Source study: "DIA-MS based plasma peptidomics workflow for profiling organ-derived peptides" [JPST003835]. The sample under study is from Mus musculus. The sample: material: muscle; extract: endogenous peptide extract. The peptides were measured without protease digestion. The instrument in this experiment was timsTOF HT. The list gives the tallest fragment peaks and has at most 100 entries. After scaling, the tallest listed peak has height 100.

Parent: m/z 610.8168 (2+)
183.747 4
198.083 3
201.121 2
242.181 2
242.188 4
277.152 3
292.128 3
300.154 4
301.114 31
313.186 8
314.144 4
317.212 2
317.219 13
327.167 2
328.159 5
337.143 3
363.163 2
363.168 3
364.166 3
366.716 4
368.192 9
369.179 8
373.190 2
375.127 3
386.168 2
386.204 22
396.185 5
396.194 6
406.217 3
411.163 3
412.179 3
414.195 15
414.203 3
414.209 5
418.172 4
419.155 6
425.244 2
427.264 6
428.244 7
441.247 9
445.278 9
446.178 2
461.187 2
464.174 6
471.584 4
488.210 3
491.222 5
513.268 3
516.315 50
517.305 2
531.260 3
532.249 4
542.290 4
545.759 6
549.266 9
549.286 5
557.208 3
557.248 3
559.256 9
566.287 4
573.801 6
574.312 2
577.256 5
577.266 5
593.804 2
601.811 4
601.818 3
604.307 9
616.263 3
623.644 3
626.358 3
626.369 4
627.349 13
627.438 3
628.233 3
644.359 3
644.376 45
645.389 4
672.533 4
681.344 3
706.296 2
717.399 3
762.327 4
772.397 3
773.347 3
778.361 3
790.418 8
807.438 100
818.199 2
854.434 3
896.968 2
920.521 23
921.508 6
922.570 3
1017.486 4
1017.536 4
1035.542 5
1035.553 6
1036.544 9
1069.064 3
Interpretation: GGADLYQAQLKG
Confidence: almost certain
Formula: C53H85N15O18
Monoisotopic mass: 1219.6197 Da
Error: -0.5 ppm
Explained intensity: 62%
Bonds covered: 8 of 11
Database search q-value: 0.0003
From protein: Semenoclotin (Q62216)
Precursor neutral mass: 1219.619 Da
Assigned peaks: {"y7": 807.438, "y5": 516.315, "y6": 644.376, "b4": 301.114, "y8": 920.521, "a5": 386.204, "b5": 414.195, "y3": 317.219, "y6-NH3": 627.349, "y4": 445.278, "a6": 549.266, "b6-H2O": 559.256, "QAQL internal": 441.247, "AQL internal": 313.186, "y7-NH3": 790.418, "y4-NH3": 428.244, "y4-H2O": 427.264, "y11-NH3²⁺": 573.801, "y9": 1035.542, "b6": 577.266, "YQAQ internal": 491.222, "b5-H2O": 396.185, "ADL internal": 300.154, "precursor-H2O²⁺": 601.811, "LK internal": 242.188, "y9-H2O": 1017.536, "b10": 1017.486, "YQA internal": 363.168, "YQ internal": 292.128}